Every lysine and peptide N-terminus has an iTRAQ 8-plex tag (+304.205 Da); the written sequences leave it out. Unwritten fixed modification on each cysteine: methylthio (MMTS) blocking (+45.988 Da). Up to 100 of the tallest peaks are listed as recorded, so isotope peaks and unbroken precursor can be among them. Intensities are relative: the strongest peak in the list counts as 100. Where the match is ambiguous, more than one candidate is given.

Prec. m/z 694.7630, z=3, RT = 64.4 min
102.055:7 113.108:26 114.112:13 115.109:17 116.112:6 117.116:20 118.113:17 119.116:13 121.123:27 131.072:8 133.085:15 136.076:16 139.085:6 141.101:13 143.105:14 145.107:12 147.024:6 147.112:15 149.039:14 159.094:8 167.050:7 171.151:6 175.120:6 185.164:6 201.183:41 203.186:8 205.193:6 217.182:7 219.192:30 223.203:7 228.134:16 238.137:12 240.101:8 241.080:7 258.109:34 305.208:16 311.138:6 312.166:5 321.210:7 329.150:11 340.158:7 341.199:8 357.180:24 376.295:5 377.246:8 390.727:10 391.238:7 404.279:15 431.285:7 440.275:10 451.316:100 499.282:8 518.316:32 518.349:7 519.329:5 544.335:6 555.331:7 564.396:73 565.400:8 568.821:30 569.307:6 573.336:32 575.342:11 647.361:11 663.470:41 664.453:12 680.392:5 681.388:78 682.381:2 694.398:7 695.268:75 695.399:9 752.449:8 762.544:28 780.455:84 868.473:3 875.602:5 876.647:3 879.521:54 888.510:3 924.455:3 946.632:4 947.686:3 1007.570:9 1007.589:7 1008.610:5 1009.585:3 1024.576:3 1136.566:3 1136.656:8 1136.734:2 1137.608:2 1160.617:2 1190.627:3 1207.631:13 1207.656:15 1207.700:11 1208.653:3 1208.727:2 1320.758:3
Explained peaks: y1 +K 451.316, y2 +I 564.396, y3 +V 663.470, y4 +V 762.544, y5 +I 875.602, b1 +V 404.279, b2 +N 518.316, b3 +Y 681.388, b4 +V 780.455, b5 +V 879.521, b6 +Q 1007.589, b8 +EA 1207.656, b9 +I 1320.758, b8-NH3 1190.627, internal-VQ 228.134, internal-QE 258.109, E immonium 102.055, Y immonium 136.076, tag reporter 113.108, tag reporter 114.112, tag reporter 115.109, tag reporter 116.112, tag reporter 117.116, tag reporter 118.113, tag reporter 119.116, tag reporter 121.123, y2 iso1 565.400, b8 iso1 1208.653
Peptide call: VNYVVQEAIVVIK
Reliability: 99%
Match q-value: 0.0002; Protein's organism: Homo sapiens; Precursor neutral mass: 2081.267 Da; Stretches of unproven order: E7-A8

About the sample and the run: The material is from Homo sapiens. Conditions of this sample: strain: Calu-3; material: cells. Digestion was done with trypsin. Acquisition instrument: TripleTOF 5600.